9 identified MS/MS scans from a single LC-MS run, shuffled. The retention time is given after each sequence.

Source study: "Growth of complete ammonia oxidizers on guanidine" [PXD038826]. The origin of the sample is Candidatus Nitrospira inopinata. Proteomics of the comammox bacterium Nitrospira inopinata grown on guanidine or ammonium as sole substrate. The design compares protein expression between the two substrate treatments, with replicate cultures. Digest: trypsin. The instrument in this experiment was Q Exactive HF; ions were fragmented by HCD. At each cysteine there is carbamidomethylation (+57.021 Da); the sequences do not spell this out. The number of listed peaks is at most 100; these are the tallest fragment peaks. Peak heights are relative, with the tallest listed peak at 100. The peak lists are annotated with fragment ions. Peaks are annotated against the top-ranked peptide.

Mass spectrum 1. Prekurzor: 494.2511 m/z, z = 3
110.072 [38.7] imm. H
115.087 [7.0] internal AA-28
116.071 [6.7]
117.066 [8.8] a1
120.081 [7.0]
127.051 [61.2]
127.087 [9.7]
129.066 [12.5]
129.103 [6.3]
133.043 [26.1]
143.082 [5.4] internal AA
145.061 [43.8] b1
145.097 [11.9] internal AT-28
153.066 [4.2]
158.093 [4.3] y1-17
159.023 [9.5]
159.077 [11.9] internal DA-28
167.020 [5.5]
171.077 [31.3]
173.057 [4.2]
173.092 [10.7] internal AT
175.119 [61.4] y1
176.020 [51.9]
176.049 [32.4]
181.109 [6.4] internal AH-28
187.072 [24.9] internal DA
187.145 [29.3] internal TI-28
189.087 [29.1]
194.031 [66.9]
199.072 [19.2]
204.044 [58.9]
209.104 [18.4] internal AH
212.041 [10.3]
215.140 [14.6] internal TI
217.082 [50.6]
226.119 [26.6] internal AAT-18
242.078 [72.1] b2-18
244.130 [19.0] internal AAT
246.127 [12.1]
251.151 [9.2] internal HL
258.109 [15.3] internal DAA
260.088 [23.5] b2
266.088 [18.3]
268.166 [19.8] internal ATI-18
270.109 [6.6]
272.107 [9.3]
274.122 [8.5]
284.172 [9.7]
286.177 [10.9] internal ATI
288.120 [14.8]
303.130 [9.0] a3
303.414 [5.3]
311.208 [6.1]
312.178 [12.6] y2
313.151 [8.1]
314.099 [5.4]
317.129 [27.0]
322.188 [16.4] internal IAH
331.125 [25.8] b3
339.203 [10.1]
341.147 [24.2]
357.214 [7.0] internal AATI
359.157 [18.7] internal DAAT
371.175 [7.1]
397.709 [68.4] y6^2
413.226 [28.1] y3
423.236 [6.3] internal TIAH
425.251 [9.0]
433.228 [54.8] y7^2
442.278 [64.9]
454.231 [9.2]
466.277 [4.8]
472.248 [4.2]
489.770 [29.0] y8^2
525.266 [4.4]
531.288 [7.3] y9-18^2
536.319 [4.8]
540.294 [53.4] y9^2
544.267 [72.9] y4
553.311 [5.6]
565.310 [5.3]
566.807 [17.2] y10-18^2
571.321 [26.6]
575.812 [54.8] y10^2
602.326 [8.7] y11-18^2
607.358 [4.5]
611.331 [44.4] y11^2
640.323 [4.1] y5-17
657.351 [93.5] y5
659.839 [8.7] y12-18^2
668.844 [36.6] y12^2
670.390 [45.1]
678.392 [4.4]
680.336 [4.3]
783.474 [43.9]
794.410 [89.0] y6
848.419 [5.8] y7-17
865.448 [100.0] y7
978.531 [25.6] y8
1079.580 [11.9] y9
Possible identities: {"[Carbamyl]-TDAATIAHLMTHR": "fairly confident, 85%"}
Eluted at 38.6 min

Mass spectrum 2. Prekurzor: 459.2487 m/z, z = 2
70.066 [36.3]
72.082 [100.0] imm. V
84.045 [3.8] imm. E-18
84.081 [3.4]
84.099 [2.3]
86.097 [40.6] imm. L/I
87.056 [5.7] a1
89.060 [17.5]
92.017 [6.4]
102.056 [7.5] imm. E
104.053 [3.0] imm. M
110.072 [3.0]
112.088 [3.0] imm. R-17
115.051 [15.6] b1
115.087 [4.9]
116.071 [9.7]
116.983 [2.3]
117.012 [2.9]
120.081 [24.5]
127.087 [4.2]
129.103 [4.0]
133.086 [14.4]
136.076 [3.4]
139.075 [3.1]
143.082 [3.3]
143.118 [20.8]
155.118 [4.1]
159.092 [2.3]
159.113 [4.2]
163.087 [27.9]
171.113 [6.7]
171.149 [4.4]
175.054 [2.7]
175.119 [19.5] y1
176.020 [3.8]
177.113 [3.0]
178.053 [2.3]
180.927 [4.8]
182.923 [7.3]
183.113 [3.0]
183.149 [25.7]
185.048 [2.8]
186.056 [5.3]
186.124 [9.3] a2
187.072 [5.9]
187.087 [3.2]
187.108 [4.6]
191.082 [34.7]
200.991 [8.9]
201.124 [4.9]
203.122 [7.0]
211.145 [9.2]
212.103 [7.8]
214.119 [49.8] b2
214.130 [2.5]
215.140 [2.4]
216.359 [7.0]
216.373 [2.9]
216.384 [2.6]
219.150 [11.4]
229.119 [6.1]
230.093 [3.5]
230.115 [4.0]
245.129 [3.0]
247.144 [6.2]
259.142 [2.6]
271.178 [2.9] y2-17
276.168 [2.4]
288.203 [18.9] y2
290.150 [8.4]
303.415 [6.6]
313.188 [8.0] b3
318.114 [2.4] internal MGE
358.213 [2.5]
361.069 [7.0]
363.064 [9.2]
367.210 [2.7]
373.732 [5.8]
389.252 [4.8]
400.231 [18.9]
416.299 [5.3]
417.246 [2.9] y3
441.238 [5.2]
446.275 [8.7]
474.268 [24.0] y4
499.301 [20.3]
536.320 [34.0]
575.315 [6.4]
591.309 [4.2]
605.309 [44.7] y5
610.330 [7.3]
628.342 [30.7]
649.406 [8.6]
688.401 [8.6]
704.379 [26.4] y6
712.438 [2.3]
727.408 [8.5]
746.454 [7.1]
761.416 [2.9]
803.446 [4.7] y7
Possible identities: {"[Carbamyl]-AVVMGELR": "fairly confident, 90%"}
Eluted at 43.9 min

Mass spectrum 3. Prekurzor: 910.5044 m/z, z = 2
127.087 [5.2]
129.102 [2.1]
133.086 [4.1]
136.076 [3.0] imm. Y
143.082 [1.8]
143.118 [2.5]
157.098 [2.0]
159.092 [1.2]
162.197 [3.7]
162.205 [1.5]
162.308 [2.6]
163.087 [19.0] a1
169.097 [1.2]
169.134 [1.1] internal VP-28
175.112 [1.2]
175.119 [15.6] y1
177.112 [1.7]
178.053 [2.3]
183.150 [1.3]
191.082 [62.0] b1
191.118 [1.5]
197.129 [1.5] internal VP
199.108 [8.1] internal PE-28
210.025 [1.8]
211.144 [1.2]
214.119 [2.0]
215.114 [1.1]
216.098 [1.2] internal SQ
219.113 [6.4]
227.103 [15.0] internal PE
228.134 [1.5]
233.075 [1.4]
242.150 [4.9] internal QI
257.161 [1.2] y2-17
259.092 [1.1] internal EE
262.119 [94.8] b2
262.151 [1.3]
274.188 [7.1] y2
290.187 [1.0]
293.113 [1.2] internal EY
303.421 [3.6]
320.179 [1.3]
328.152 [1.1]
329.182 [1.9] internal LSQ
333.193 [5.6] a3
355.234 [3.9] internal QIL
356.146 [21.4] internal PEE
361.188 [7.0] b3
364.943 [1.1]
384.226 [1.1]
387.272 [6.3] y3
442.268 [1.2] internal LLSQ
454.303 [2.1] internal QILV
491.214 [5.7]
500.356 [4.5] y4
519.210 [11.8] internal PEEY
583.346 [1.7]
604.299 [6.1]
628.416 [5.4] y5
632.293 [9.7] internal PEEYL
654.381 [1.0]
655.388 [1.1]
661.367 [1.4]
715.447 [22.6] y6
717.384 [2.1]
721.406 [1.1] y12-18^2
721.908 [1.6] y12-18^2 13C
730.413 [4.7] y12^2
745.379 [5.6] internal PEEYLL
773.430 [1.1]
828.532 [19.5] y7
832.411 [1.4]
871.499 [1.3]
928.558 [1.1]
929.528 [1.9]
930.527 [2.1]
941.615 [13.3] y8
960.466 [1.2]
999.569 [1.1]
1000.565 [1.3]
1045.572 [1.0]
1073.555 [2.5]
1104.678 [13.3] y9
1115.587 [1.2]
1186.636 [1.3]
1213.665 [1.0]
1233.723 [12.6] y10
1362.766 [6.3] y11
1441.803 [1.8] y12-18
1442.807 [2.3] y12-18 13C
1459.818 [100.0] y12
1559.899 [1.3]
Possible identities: {"[Carbamyl]-FAVPEEYLLSQILVR": "fairly confident, 90%"}
Eluted at 92.2 min

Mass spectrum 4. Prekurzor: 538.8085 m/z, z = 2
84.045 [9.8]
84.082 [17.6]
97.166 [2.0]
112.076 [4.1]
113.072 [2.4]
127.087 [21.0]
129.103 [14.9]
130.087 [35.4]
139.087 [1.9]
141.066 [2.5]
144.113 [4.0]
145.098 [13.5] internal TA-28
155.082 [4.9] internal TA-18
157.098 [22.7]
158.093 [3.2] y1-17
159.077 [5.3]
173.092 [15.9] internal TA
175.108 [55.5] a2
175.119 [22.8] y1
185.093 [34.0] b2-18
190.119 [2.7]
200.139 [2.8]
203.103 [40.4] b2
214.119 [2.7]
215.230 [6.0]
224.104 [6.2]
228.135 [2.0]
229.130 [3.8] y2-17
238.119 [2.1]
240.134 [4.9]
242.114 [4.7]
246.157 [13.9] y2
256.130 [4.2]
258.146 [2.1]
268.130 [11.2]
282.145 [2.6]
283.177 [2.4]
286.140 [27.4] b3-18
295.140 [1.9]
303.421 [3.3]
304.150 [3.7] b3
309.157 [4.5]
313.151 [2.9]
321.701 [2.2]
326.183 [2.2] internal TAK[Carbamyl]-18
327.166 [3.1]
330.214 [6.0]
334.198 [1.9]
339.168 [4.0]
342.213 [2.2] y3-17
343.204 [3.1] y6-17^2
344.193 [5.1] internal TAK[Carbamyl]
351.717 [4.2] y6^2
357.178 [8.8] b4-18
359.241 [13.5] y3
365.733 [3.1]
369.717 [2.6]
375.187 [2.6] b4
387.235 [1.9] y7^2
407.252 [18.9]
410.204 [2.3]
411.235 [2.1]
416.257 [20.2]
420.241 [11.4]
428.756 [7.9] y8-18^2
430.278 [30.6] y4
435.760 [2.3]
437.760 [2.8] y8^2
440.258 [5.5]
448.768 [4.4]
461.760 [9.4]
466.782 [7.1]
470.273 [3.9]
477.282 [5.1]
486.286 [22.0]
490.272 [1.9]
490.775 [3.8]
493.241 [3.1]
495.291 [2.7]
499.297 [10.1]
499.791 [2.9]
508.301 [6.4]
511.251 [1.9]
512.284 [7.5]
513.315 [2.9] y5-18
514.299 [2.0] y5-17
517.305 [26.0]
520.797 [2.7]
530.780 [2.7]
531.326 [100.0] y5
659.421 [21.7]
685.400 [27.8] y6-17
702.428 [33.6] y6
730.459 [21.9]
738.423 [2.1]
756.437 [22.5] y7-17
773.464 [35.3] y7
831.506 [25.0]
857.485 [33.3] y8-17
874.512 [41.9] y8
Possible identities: {"TTTAK[Carbamyl]TALAR": "fairly confident, 90%"}
Eluted at 14.9 min

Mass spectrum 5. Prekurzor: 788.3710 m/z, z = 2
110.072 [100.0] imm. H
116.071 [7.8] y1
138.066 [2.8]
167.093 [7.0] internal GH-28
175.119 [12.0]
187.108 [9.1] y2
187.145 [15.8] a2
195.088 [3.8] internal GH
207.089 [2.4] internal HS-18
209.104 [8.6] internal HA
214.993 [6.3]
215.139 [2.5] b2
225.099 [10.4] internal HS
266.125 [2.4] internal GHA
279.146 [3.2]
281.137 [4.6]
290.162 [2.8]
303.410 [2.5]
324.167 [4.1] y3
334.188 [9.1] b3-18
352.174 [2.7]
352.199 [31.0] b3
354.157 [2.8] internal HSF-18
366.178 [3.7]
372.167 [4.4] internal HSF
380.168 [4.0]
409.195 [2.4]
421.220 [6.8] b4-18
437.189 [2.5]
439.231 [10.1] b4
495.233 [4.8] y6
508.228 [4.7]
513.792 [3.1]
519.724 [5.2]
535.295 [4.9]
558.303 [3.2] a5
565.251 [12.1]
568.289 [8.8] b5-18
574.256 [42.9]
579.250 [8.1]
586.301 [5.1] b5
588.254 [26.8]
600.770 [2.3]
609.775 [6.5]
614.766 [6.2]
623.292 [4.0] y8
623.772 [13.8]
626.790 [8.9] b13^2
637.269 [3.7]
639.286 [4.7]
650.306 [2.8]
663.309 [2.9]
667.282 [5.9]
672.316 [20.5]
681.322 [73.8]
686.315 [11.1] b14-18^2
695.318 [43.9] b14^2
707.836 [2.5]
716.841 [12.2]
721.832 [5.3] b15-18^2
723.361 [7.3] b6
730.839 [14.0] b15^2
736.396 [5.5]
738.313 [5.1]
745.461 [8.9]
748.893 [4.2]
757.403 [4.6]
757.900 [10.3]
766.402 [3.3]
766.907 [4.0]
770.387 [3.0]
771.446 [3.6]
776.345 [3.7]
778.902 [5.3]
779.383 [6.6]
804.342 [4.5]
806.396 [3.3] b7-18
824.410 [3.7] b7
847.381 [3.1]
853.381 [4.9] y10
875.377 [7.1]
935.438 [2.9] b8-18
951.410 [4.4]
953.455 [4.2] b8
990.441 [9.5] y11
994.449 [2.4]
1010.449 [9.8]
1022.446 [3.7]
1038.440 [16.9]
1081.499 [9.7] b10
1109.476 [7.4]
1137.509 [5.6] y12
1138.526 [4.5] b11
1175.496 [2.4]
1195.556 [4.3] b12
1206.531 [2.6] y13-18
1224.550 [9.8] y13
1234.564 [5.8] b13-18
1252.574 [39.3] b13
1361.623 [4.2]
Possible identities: {"TIHSFHTEGAGGGHAP": "confident, 99%"}
Eluted at 12.7 min

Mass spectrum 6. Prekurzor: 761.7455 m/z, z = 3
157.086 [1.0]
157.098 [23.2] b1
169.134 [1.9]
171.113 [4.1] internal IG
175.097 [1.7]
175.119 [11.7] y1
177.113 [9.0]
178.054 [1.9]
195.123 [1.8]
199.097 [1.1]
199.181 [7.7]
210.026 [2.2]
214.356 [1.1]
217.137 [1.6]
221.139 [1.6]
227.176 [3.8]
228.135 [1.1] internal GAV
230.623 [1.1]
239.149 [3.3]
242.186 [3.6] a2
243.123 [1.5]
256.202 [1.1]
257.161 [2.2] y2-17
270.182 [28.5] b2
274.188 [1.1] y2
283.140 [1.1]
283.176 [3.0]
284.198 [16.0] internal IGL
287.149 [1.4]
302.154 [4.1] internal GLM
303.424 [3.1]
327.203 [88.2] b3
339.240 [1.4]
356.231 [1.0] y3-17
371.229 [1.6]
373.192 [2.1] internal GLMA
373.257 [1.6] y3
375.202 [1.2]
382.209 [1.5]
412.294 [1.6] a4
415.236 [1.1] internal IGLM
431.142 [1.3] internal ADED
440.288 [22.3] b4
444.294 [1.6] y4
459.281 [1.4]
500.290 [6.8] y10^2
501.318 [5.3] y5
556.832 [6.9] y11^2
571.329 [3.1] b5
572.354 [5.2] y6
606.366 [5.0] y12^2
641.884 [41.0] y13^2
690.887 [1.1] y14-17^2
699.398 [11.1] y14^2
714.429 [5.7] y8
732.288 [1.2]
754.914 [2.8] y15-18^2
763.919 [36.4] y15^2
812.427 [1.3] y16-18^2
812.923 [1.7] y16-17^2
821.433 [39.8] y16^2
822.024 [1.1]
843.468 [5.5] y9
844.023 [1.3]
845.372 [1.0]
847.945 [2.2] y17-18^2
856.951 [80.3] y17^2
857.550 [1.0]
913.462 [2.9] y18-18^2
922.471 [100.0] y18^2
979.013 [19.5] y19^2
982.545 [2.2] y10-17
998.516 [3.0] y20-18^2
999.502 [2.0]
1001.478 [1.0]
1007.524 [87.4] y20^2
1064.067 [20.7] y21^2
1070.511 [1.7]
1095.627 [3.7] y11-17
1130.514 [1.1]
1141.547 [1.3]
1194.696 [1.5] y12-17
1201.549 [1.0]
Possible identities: {"[Carbamyl]-LIGLMADEDAVIREAAAGAVVR": "fairly confident, 90%"}
Eluted at 80.5 min

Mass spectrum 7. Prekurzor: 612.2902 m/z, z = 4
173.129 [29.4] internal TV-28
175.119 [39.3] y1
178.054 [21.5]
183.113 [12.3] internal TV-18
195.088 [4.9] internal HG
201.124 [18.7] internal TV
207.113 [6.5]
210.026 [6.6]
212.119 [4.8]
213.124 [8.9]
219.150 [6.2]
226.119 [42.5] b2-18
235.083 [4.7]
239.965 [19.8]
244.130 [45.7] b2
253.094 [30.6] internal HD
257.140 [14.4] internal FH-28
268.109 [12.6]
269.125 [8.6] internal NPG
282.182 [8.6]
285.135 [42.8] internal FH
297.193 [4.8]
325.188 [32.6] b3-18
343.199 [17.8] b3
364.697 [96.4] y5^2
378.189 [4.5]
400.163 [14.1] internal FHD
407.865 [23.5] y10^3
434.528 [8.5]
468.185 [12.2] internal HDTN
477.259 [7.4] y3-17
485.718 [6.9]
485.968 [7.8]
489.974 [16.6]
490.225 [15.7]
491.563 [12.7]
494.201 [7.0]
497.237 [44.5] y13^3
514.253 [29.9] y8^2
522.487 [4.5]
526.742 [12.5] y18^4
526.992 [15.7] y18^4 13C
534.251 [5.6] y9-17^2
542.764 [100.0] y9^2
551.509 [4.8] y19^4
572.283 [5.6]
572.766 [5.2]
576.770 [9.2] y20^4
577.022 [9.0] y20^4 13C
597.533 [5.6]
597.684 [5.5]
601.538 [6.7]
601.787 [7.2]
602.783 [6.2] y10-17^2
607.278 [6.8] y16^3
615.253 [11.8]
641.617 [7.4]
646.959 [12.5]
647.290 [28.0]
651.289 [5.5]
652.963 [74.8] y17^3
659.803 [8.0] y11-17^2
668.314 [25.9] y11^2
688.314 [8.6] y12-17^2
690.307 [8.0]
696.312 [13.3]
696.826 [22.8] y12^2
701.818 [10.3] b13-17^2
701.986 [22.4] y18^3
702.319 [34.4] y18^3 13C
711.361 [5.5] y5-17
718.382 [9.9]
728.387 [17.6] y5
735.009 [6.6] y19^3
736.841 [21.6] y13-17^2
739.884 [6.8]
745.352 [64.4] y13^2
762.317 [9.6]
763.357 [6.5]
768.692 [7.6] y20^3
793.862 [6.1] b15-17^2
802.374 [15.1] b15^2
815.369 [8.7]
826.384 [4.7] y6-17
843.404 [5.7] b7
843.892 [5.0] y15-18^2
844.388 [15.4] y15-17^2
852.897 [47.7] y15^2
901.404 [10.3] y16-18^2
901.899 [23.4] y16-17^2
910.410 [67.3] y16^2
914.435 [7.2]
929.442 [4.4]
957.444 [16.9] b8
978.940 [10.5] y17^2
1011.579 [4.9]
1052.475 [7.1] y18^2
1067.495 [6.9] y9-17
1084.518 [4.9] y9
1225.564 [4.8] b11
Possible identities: {"[Carbamyl]-VTVFHDTNPGNHGPSDSFYRR": "fairly confident, 85%"}
Eluted at 30.9 min

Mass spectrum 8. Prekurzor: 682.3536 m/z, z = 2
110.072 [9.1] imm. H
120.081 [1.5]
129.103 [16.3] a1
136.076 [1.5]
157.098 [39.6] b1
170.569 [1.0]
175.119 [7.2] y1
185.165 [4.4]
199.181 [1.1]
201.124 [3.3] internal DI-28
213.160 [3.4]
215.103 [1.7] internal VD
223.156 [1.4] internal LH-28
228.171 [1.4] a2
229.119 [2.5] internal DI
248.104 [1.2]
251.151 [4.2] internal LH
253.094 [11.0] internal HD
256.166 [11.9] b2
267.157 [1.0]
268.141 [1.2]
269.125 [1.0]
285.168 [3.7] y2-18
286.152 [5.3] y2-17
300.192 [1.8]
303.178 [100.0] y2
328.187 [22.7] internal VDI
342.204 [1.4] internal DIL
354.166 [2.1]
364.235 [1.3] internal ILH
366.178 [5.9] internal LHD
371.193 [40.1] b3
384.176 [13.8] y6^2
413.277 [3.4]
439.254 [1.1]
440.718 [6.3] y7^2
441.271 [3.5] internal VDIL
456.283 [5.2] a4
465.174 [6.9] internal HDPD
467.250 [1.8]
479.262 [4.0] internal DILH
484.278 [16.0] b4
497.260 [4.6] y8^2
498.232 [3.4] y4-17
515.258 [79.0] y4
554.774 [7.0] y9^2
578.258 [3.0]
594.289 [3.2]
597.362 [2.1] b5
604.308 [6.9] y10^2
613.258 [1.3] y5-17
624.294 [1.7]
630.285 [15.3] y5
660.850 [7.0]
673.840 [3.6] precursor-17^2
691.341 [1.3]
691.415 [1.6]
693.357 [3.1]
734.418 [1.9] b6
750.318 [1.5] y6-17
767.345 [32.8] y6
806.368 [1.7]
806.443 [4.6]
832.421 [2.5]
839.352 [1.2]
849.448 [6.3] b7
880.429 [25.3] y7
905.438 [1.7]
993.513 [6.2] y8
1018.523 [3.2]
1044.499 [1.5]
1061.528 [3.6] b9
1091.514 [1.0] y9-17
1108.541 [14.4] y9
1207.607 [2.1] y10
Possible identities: {"[Carbamyl]-LVDILHDPDQR": "fairly confident, 85%"}
Eluted at 52.2 min

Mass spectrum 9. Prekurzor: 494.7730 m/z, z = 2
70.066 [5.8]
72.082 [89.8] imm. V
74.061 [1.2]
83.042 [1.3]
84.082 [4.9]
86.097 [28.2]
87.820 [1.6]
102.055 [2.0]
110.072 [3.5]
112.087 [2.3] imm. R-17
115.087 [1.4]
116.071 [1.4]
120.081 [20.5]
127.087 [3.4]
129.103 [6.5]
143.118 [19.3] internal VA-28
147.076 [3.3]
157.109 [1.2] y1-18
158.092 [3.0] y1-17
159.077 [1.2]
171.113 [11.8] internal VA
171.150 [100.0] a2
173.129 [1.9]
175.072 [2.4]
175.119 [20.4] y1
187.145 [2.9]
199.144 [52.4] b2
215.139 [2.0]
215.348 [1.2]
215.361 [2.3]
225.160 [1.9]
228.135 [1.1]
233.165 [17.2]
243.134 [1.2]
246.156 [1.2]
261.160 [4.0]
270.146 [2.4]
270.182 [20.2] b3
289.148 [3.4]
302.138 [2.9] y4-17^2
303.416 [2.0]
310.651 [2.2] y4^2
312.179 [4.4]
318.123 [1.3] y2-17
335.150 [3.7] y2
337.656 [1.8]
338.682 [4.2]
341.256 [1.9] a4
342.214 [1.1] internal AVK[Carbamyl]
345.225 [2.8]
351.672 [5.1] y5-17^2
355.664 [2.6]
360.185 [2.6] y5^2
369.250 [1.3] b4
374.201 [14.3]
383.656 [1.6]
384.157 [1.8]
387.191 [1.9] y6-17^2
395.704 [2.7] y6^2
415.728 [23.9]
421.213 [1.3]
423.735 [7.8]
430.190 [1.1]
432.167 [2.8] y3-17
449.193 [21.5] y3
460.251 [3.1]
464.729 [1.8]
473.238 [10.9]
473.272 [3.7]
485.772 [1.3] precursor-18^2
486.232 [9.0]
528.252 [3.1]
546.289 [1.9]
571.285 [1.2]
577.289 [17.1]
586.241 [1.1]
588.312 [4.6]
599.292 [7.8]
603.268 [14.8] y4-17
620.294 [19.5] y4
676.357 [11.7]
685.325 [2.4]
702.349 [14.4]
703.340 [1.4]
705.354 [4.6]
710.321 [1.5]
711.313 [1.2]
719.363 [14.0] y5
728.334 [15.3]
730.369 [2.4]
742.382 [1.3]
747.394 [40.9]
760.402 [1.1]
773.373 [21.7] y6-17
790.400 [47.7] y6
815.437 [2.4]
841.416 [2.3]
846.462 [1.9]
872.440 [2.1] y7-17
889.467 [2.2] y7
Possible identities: {"VVAVK[Carbamyl]NCR": "fairly confident, 90%"}
Eluted at 12.1 min